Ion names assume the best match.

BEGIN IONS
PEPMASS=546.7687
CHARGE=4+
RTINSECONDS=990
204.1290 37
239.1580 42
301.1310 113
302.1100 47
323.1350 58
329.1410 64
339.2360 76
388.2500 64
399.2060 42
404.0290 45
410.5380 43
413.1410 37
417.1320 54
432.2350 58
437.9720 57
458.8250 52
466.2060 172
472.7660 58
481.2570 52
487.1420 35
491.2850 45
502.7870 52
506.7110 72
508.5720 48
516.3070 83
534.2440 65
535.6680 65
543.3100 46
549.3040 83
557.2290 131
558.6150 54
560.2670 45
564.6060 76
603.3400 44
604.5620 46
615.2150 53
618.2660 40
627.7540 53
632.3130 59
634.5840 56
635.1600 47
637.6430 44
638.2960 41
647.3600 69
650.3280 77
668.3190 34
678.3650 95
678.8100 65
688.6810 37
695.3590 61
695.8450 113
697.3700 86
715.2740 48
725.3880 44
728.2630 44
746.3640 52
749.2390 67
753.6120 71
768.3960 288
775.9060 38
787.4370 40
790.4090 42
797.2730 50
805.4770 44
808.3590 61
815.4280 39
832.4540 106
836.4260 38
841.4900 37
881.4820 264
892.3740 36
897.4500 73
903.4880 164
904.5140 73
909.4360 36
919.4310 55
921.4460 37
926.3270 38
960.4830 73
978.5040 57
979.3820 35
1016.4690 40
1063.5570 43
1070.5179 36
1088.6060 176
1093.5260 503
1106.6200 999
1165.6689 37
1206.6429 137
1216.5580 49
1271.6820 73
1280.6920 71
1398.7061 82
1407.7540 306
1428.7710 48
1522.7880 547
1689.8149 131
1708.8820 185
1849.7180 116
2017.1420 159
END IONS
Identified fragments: 204.1290 -> y2 +GK, 388.2500 -> y4 +LA, 516.3070 -> y5 +Q, 768.3960 -> y7 +HD, 881.4820 -> y8 +L, 1106.6200 -> y10 +PK, 603.3400 -> y11++ +V, 1407.7540 -> y13 +DS, 1522.7880 -> y14 +D, 1708.8820 -> y15 +W, 919.4310 -> y16++ +E, 892.3740 -> b7, 979.3820 -> b8 +S, 432.2350 -> y8-H2O++, 1088.6060 -> y10-H2O, 695.3590 -> y13-H2O++, 695.8450 -> y13-NH3++, 1398.7061 -> b12-H2O, 329.1410 -> internal-QAE, 339.2360 -> internal-PKL, 417.1320 -> internal-WDD
Peptide: FQAEWDDSVPKLHDQLAGK
Probability correct: 0.99
PTMs: none; Precursor mass error: -8.7 ppm; Matched intensity: 40%; Bonds covered: 12 of 18; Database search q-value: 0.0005; Source protein: Phosphatidylethanolamine-binding protein 1 (Pebp1, P31044); Protein positions: 169-187; Species: Rattus norvegicus; Precursor neutral mass: 2183.046 Da; Order not shown by the fragments: F1-A3, P10-K11, H13-D14, L16-A17, G18-K19

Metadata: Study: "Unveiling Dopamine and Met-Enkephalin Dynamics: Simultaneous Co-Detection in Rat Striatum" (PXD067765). The biological material was derived from Rattus norvegicus. Measurement was carried out with no protease digestion. Run on timsTOF Pro 2.